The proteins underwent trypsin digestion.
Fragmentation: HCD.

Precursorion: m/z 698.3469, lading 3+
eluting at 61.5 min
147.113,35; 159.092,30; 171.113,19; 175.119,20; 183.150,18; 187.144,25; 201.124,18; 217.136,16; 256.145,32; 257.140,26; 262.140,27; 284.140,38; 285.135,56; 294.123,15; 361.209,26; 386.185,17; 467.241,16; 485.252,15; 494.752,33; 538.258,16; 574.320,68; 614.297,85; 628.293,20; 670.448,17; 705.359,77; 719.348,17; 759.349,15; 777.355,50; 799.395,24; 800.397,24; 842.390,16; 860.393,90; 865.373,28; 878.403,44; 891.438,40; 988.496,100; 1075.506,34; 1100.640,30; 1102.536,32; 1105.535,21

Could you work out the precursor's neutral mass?
2092.019 Da, i.e. (m/z − 1.00728) × 3.

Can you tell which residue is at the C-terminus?
That is lysine (K).

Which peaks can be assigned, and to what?
y1 at 147.113 | immonium W at 159.092 | TV internal at 201.124 | PW-CO internal at 256.145 | a2 at 257.140 | y2 at 262.140 | PW internal at 284.140 | b2 at 285.135 | y3 at 361.209 | b3 at 386.185 | b4-H2O at 467.241 | b4 at 485.252 | y9 2+ at 494.752 | y6 at 574.320 | b5 at 614.297 | PWMGGV internal at 628.293 | y7 at 705.359 | b6-H2O at 759.349 | b6 at 777.355 | b7-H2O at 860.393 | b7 at 878.403 | y8 at 891.438 | y9 at 988.496 | y10 at 1102.536 | b9 at 1105.535

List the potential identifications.
1) HFTVEYTINPWMGGVVDK (99%)

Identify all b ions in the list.
b2, b3, b4, b5, b6, b7 and b9.